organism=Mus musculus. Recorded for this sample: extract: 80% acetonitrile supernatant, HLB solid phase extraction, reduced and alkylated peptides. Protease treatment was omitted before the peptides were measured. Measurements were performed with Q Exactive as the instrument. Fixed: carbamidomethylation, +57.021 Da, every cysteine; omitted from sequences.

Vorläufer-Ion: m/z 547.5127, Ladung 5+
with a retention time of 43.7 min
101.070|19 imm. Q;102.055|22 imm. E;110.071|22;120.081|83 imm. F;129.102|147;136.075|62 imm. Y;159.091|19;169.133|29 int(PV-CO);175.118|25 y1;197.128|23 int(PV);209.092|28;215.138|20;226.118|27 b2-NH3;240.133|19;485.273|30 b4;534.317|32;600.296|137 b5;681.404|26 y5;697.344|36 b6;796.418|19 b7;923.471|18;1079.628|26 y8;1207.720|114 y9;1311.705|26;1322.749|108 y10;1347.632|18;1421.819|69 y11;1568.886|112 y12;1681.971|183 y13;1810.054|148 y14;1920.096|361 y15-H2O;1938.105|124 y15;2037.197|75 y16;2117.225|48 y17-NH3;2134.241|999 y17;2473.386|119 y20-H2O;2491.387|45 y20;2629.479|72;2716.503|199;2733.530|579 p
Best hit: NKELDPVQKLFVDKIREYKSKR - confident
Modified residues: none
Monoisotopic mass: 2732.5337 Da
Mass error: -2.4 ppm
Intensity explained: 85%
Backbone bonds with an ion: 14 of 21
Neutral mass: 2732.527 Da